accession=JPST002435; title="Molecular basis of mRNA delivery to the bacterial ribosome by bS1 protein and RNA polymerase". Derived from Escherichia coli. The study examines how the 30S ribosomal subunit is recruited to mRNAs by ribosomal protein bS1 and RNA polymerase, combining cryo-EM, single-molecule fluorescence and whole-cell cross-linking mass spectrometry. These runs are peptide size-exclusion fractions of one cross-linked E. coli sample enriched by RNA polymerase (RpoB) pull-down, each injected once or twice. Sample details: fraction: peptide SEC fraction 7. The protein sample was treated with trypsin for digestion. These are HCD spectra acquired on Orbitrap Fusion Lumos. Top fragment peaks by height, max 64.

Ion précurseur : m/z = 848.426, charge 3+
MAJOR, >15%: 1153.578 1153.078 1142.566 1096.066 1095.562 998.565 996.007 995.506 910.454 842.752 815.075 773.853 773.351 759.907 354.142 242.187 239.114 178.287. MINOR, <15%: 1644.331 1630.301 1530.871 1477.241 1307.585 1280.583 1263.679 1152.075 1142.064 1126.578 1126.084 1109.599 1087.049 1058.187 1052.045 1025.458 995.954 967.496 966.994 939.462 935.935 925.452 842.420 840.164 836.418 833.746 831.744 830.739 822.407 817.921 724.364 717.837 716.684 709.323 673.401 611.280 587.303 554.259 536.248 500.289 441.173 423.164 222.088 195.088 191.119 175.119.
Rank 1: THDSIGLGEDGPTHQPVEQVASLR
Confidence in the match: very high
Elemental formula: C107H171N33O39
Matched intensity: 61%
Bond coverage: 12 of 23
Taxon: Escherichia coli
Marked peaks:
y1 175.119
y6 673.401
y9 998.565
y11 1263.679
y14++ 759.907
y17++ 910.454
y18++ 966.994
y19++ 995.506
y20++ 1052.045
y21++ 1095.562
y22++ 1153.078
b2 239.114
b3 354.142
b4 441.173
b5 554.259
b6 611.280
b7 724.364
b10 1025.458
b13 1280.583
b14++ 709.323
b15++ 773.351
b18++ 935.935
y10-NH3 1109.599
y21-NH3++ 1087.049
b4-H2O 423.164
b5-H2O 536.248
precursor-H2O+++ 842.420
precursor-NH3+++ 842.752
b15++ 13C 773.853
y18++ 13C 967.496
y19++ 13C 996.007
y21++ 13C 1096.066
y22++ 13C 1153.578